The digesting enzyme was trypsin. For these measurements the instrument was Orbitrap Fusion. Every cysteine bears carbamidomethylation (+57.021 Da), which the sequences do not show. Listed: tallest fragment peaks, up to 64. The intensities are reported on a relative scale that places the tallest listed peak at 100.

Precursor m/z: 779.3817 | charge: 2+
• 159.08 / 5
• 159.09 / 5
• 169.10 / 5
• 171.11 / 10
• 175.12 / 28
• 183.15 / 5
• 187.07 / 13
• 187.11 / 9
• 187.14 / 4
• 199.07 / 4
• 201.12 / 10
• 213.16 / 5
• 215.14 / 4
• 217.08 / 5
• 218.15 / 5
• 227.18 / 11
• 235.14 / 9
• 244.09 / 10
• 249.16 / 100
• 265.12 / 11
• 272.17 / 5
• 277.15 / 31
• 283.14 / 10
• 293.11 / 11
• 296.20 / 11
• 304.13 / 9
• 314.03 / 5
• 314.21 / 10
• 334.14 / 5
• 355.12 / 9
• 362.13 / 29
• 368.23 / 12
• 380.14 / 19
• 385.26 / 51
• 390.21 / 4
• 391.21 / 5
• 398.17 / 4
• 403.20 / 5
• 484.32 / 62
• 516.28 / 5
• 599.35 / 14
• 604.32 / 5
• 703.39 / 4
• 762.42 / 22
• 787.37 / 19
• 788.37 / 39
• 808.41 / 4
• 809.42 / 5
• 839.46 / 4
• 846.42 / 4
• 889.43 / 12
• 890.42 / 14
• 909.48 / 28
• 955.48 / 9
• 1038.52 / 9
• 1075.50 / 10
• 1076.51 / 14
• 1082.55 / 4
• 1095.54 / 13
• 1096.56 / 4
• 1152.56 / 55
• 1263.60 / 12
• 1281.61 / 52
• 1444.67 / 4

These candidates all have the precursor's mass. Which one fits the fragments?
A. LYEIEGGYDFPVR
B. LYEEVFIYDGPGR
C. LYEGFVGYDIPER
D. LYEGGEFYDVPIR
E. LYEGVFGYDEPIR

The answer is D.

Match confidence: confident, 99%
Ions assigned: y1 = 175.12, y3 = 385.26, y4 = 484.32, y5 = 599.35, y6 = 762.42, y7 = 909.48, y8 = 1038.52, y9 = 1095.54, y10 = 1152.56, y11 = 1281.61, y12 = 1444.67, b2 = 277.15, y3-NH3 = 368.23, y11-H2O = 1263.60, a2 = 249.16, int(EG-CO) = 159.08, int(EG) = 187.07, int(EGG) = 244.09, int(YE-CO) = 265.12, int(YE) = 293.11, int(GEF) = 334.14